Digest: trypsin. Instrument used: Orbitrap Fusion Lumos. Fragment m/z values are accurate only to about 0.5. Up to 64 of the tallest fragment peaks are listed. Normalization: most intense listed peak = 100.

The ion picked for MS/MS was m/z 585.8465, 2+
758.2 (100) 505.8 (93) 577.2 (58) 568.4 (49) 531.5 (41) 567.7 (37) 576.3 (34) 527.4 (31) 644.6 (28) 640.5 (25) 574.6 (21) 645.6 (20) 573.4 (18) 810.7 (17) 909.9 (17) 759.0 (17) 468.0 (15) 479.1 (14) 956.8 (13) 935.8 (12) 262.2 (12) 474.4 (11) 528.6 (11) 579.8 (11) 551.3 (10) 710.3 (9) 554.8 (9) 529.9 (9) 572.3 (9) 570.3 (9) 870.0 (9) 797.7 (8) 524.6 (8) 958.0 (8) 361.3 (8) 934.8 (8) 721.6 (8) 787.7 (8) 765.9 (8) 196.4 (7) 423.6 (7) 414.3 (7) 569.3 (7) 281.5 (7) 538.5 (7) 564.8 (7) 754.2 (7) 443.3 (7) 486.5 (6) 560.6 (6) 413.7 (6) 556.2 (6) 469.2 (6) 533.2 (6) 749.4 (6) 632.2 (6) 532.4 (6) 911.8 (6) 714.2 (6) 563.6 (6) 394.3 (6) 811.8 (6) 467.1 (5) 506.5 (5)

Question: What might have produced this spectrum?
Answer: DVAQIIGLVSR (0.99)

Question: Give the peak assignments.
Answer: y2+ = 262.2; y3+ = 361.3; b4+ = 414.3; y4+ = 474.4; y9++ = 479.1; b5+ = 527.4; b5+ isotope = 528.6; y5+ = 531.5; y5+ isotope = 532.4; p-H2O++ = 577.2; b6+ = 640.5; y6+ = 644.6; b8+ = 810.7; b8+ isotope = 811.8; y9+ = 956.8; y9+ isotope = 958.0